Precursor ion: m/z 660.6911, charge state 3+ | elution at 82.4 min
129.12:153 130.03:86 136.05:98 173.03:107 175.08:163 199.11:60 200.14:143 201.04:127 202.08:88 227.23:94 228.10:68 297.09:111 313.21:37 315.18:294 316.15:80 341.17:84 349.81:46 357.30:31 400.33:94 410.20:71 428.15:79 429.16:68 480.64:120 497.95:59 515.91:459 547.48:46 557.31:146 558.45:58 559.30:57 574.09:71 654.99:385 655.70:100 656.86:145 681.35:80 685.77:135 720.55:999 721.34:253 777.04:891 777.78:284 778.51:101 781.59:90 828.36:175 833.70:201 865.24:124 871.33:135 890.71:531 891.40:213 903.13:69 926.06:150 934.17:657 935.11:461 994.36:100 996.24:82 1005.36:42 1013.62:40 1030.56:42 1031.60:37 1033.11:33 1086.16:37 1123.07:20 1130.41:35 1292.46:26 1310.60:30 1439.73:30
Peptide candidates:
  ISNLLMYDAVTSDILRR [0.99]
Modified residues: none | Molecular formula: C86H146N24O27S | Matched intensity: 52% | Protein: Translation initiation factor eIF2B subunit epsilon (eif2b5.S, A0A974CRK6) | Position in protein: 277-293 | Taxon: Xenopus laevis | Observed mass: 1979.051 Da
Peaks accounted for: 175.08 is y1 +R; 557.31 is y4 +ILR; 1030.56 is y9; 515.91 is y9 2+; 1439.73 is y12 +MYD; 720.55 is y12 2+; 777.04 is y13 2+ +L; 833.70 is y14 2+ +L; 890.71 is y15 2+ +N; 934.17 is y16 2+ +S; 315.18 is b3 +ISN; 428.15 is b4 +L; 313.21 is y2-H2O; 1013.62 is y9-NH3; 297.09 is b3-H2O; 410.20 is b4-H2O; 173.03 is a2; 480.64 is y8 2+ or y12 3+; 136.05 is imm(Y); 558.45 is y4 isotope

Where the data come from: Source organism: Xenopus laevis. Conditions of this sample: material: egg extract; extract: biotinylated H3.3 N-terminal tail peptide pull-down, streptavidin beads. Proteins were proteolysed with trypsin. Recorded with HCD fragmentation (instrument: Orbitrap Fusion). The fragment scans are low resolution (about ±0.5 m/z).